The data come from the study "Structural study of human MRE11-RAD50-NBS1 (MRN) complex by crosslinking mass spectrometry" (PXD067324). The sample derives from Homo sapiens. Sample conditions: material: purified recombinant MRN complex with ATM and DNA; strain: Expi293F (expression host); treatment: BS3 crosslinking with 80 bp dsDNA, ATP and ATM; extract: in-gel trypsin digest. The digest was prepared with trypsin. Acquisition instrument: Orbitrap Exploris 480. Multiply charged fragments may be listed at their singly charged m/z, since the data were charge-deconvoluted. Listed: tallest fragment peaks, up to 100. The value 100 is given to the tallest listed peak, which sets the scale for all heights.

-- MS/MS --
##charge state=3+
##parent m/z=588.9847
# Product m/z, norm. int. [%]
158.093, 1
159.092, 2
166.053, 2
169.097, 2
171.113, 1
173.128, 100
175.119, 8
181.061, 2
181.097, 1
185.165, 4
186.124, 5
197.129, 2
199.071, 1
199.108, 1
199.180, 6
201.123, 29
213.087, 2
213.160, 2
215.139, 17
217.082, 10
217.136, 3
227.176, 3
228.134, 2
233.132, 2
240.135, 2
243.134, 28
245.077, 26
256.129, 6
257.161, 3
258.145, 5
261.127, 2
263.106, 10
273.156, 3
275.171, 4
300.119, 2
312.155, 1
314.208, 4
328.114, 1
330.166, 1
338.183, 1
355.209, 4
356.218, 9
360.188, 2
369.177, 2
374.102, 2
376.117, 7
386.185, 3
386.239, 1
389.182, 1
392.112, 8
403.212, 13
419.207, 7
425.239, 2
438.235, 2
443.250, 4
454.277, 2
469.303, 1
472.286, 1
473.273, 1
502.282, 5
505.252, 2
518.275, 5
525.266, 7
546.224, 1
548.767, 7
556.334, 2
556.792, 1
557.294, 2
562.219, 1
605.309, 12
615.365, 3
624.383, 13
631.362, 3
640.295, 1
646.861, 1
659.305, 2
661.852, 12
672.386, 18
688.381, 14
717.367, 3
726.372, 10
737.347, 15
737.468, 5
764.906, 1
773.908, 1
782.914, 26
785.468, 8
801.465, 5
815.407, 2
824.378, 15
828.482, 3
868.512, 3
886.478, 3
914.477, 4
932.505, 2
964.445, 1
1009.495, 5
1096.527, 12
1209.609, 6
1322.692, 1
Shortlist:
1. SILEILSK(cam)SPDSYQK (prob. 90%)
Molecular formula: C78H129N19O27
Mass error: +1.0 ppm
Explained intensity: 59%
Bond coverage: 12 of 14
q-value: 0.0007
Protein: Serine-protein kinase ATM (ATM, Q13315)
Location: 1403-1417
Precursor neutral mass: 1763.932 Da
Residues whose order the peaks leave open: S1-I2, Q14-K15
Peaks accounted for:
- a2, 173.128
- int. IL-CO, 199.180
- b2, 201.123
- int. PD, 213.087
- int. LE-CO, 215.139
- int. IL, 227.176
- int. LE, 243.134
- y2-H2O, 257.161
- y2-NH3, 258.145
- int. SK(cam), 273.156
- y2, 275.171
- int. SPD, 300.119
- b3, 314.208
- int. ILE, 356.218
- int. SK(cam)S, 360.188
- y6++, 369.177
- int. LSK(cam), 386.239
- b4-H2O, 425.239
- y3, 438.235
- b4, 443.250
- int. ILEI, 469.303
- int. LSK(cam)S, 473.273
- y8++, 505.252
- y4, 525.266
- y9++, 548.767
- b5, 556.334
- y10++, 605.309
- y5, 640.295
- y11++, 661.852
- y12-H2O++, 717.367
- y12++, 726.372
- y6, 737.347
- y13-H2O++, 773.908
- y13++, 782.914
- y7, 824.378
- y8, 1009.495
- y9, 1096.527
- y10, 1209.609
- y11, 1322.692